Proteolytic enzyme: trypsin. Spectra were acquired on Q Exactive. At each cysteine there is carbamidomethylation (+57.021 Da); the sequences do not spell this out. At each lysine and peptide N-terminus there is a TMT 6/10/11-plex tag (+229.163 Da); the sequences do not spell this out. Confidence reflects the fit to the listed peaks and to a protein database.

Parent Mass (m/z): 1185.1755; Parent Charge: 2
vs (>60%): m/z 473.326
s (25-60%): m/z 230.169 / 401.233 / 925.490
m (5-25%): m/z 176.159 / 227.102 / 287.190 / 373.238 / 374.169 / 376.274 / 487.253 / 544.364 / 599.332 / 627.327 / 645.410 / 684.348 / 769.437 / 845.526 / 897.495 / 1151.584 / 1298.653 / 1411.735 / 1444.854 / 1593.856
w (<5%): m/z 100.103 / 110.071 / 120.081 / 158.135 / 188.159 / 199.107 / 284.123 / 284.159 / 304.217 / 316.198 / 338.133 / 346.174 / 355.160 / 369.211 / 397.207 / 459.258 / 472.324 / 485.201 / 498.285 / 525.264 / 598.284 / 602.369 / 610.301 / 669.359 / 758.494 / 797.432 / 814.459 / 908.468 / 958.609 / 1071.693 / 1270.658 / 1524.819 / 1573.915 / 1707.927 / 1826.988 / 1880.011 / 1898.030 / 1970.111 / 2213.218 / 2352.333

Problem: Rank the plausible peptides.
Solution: GNPEGIQPEFLISLTAPK 0.99

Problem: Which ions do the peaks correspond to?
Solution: [(376.27, "y1"), (473.33, "y2"), (544.36, "y3"), (645.41, "y4"), (758.49, "y5"), (845.53, "y6"), (958.61, "y7"), (1071.69, "y8"), (1444.85, "y11"), (287.19, "b1"), (401.23, "b2"), (498.29, "b3"), (627.33, "b4"), (684.35, "b5"), (797.43, "b6"), (925.49, "b7"), (1151.58, "b9"), (1298.65, "b10"), (1411.74, "b11"), (1524.82, "b12"), (610.30, "b4-NH3"), (908.47, "b7-NH3"), (373.24, "a2"), (599.33, "a4"), (769.44, "a6"), (897.50, "a7"), (1270.66, "a10"), (199.11, "internal-PE-CO"), (227.10, "internal-PE"), (284.12, "internal-PEG"), (355.16, "internal-QPE"), (374.17, "internal-PEF"), (397.21, "internal-PEGI"), (487.25, "internal-PEFL"), (525.26, "internal-PEGIQ"), (120.08, "imm. F"), (230.17, "intact tag")]

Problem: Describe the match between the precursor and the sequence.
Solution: The deviation from the calculated m/z of 1185.1777 is -1.8 ppm.

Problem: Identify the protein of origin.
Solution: NAD(P)H-hydrate epimerase (v1g228490, A7RPT4), residues 168 to 185.

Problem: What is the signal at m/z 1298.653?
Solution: You are looking at b10 at m/z 1298.653, which corresponds to the first 10 residues (GNPEGIQPEF), charge 1+.